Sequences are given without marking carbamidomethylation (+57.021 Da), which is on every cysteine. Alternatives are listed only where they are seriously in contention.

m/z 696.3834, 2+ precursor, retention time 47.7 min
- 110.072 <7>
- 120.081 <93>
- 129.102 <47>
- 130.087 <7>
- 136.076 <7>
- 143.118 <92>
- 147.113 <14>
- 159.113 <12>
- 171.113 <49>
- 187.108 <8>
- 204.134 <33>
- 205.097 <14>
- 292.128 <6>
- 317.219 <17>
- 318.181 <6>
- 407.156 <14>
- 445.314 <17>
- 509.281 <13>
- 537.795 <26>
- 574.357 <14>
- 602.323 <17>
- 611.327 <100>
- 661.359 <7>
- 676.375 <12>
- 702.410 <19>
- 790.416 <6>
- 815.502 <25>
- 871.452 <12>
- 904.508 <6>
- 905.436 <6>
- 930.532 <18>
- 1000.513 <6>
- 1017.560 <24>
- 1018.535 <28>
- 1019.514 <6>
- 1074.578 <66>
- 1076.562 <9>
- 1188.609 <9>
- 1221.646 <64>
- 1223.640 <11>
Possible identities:
1. AVFGSDLQEKLGK (0.99)
PTMs: none | Mass error: +4.8 ppm | Matched intensity: 85% | Bonds covered: 11 of 12 | Protein match: Ubiquitin-like modifier-activating enzyme 1 (UBA1, P22314) | Neutral mass: 1390.752 Da | Order not shown by the fragments: A1-V2
Peaks accounted for:
- 110.072 <7> <?>
- 120.081 <93> <immonium F>
- 129.102 <47> <y1-H2O>
- 130.087 <7> <y1-NH3>
- 136.076 <7> <?>
- 143.118 <92> <a2>
- 147.113 <14> <y1>
- 159.113 <12> <?>
- 171.113 <49> <b2>
- 187.108 <8> <y2-NH3>
- 204.134 <33> <y2>
- 205.097 <14> <int FG>
- 292.128 <6> <int FGS>
- 317.219 <17> <y3>
- 318.181 <6> <b3>
- 407.156 <14> <int FGSD>
- 445.314 <17> <y4>
- 509.281 <13> <y9++>
- 537.795 <26> <y10++>
- 574.357 <14> <y5>
- 602.323 <17> <y11-H2O++>
- 611.327 <100> <y11++>
- 661.359 <7> <?>
- 676.375 <12> <?>
- 702.410 <19> <y6>
- 790.416 <6> <?>
- 815.502 <25> <y7>
- 871.452 <12> <?>
- 904.508 <6> <?>
- 905.436 <6> <?>
- 930.532 <18> <y8>
- 1000.513 <6> <?>
- 1017.560 <24> <y9>
- 1018.535 <28> <?>
- 1019.514 <6> <?>
- 1074.578 <66> <y10>
- 1076.562 <9> <?>
- 1188.609 <9> <?>
- 1221.646 <64> <y11>
- 1223.640 <11> <?>

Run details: Source organism: Homo sapiens. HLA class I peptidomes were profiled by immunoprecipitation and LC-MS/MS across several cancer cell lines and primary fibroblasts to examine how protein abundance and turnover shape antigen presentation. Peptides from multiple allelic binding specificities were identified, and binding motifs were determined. Sample details: strain: SUP-B15; material: cells; extract: HLA class I bound peptides (immunoprecipitation); method: Q Exactive. Tandem mass spectra were obtained by HCD.